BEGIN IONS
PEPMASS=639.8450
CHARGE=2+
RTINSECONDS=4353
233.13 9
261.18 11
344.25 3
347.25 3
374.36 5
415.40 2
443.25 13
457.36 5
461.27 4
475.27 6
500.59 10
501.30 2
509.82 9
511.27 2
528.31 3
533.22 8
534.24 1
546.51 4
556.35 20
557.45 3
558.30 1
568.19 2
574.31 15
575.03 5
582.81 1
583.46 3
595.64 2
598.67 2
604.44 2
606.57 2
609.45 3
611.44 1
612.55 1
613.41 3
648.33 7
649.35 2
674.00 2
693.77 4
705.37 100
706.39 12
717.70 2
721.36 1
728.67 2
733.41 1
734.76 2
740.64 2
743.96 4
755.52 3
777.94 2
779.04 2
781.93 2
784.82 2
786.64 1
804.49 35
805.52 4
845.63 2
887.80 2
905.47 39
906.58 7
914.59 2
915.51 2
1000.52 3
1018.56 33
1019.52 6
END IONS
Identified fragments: 347.25: y3 | 533.22: y4 | 648.33: y5 | 705.37: y6 | 804.49: y7 | 905.47: y8 | 1018.56: y9 | 509.82: y9++ | 583.46: y10++ | 261.18: b2 | 374.36: b3 | 475.27: b4 | 574.31: b5 | 1000.52: y9-H2O | 457.36: b4-H2O | 556.35: b5-H2O | 613.41: b6-H2O | 915.51: b8-NH3 | 233.13: a2 | 534.24: y4 13C | 557.45: b5-H2O 13C | 649.35: y5 13C | 706.39: y6 13C | 805.52: y7 13C | 906.58: y8 13C | 1019.52: y9 13C
Best match: IFLTVGDWTAR, probability 99%
Modified residues: none | Error: -1.1 ppm | Intensity explained: 78% | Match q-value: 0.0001 | Protein match: Dynein axonemal intermediate chain 2 (DNAI2, F1NQ70) | Protein positions: 379-389 | Measured neutral mass: 1277.675 Da | Order not shown by the fragments: T9-R11

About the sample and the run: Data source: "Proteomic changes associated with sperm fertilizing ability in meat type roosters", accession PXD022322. Organism: Gallus gallus. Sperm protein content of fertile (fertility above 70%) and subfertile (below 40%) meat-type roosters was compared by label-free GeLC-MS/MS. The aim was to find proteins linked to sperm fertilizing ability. Sample conditions: material: spermatozoa. The peptides result from digestion with trypsin. The instrument used was LTQ Orbitrap Velos. MS2 resolution: low (0.5 m/z tolerance).